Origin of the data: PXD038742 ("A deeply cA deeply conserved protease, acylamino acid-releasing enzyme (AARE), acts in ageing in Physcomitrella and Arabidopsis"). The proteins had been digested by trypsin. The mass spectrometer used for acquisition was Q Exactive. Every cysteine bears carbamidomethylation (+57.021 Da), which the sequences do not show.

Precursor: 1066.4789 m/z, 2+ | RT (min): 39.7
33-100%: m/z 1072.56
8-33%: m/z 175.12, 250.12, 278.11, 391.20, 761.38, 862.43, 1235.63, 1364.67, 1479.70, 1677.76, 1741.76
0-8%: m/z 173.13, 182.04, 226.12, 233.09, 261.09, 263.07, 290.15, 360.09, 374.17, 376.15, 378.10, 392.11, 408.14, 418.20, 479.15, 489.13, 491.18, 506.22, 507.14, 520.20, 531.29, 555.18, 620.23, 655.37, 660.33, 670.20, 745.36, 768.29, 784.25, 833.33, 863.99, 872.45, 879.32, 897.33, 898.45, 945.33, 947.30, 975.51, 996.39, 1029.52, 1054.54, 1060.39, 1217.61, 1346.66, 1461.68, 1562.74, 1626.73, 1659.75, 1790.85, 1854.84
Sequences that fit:
1. NYIDM(ox)DEYPITTELQDR (confidence 0.75)
2. NYIDM(ox)DEYPITTEIQDR (confidence 0.25)
The sequence fits with Ile and with Leu.
What each peak is (top candidate): 1072.56: y9, 1235.63: y10, 250.12: a2, 862.43: y7, 1677.76: y14-CH4SO, 278.11: b2, 1479.70: y12, 1364.67: y11, 175.12: y1, 391.20: b3, 1741.76: y14, 761.38: y6, 531.29: y4, 1562.74: y13-CH4SO, 263.07: DM(ox) internal, 660.33: y5, 507.14: DM(ox)DE internal, 975.51: y8, 418.20: y3, 1346.66: y11-H2O, 378.10: DM(ox)D internal, 1626.73: y13, 1790.85: y15-CH4SO, 506.22: b4, 491.18: IDM(ox)D internal, 897.33: b7, 392.11: M(ox)DE internal, 1217.61: y10-H2O, 290.15: y2, 833.33: b7-CH4SO, 376.15: IDM(ox) internal, 408.14: DEY internal, 879.32: b7-H2O, 768.29: b6, 996.39: b8-CH4SO, 374.17: b3-NH3, 655.37: PITTEL internal, 1854.84: y15, 555.18: M(ox)DEY internal, 1060.39: b8, 1461.68: y12-H2O, 261.09: b2-NH3